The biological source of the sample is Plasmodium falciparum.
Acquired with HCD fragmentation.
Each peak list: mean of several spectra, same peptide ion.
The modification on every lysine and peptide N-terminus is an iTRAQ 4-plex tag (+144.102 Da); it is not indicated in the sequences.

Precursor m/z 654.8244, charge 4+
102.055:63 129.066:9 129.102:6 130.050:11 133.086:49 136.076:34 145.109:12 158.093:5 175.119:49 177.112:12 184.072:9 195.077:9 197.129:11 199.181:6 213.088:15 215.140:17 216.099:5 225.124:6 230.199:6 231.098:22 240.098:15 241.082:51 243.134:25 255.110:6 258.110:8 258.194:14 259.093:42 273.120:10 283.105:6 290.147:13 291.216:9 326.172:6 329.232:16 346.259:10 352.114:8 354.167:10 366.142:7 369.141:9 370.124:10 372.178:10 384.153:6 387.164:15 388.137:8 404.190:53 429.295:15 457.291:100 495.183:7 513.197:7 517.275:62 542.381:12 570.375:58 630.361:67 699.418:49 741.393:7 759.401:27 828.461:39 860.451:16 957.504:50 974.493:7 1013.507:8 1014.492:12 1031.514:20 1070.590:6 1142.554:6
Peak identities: 457.291: b3; 630.361: y5; 102.055: immonium E; 517.275: y4; 570.375: b4; 404.190: y3; 241.082: int(EE-H2O); 957.504: b7; 699.418: b5; 175.119: y1; 259.093: int(EE); 828.461: b6; 759.401: y6; 243.134: int(LE); 231.098: int(TE); 1031.514: y9; 215.140: int(LE-CO); 860.451: y7; 329.232: b2; 213.088: int(TE-H2O); 240.098: int(EQ-H2O); 387.164: y3-NH3; 429.295: a3; 258.194: b1; 290.147: y2; 542.381: a4; 145.109: cleaved tag; 1014.492: y9-NH3; 370.124: int(EEE-H2O); 372.178: int(LEE); 273.120: y2-NH3; 354.167: int(LEE-H2O); 258.110: int(EQ); 388.137: int(EEE); 1013.507: y9-H2O; 741.393: y6-H2O; 974.493: y8; 225.124: int(LE-H2O); 1070.590: b8; 230.199: a1; 1142.554: y10-NH3; 158.093: y1-NH3; 216.099: int(NT)
Proposed peptides:
- IAQLEEELEEEQGNTELINDR (99%)
Formula: C106[13C]3H178N29[15N]O44
Monoisotopic mass: 2615.2684 Da
Cleavages seen: 17 of 20
Order not shown by the fragments: E9-Q12